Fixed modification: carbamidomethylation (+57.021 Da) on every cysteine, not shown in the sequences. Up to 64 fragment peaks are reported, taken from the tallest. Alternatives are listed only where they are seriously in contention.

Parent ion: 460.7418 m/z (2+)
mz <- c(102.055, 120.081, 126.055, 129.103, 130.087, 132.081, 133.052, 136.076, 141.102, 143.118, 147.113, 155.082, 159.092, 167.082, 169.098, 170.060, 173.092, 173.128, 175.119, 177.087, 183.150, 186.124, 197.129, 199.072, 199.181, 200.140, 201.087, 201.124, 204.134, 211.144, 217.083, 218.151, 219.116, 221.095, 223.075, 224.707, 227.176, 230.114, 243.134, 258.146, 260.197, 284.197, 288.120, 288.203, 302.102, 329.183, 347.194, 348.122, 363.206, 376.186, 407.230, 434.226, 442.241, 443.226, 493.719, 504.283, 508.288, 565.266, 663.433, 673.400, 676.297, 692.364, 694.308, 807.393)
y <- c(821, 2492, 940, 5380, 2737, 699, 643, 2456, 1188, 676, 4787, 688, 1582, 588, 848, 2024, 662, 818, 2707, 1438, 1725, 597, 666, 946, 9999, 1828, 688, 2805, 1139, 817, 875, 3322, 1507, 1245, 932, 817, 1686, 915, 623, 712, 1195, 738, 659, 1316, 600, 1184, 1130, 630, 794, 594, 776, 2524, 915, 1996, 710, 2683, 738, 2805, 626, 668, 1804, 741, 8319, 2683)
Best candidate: LLEMSEAK
Confidence: confident, 99%
PTMs: none | Formula: C39H69N9O14S | Error: +0.6 ppm | Backbone bonds with an ion: 7 of 7 | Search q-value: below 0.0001 | Precursor neutral mass: 919.469 Da | Residues the ladder does not order: none
Marked peaks: [(199.181, "a2"), (694.308, "y6"), (129.103, "y1-H2O"), (147.113, "y1"), (218.151, "y2"), (201.124, "y2-NH3"), (565.266, "y5"), (130.087, "y1-NH3"), (807.393, "y7"), (434.226, "y4"), (200.140, "y2-H2O"), (676.297, "y6-H2O"), (227.176, "b2"), (329.183, "y3-H2O"), (347.194, "y3"), (199.072, "int(SE-H2O)"), (217.083, "int(SE)"), (102.055, "E immonium"), (201.087, "int(EA)"), (173.092, "int(EA-CO)"), (288.120, "int(SEA)"), (348.122, "int(EMS)"), (243.134, "int(LE)")]

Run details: Digest: trypsin. MS instrument: Q Exactive HF | fragmentation: HCD.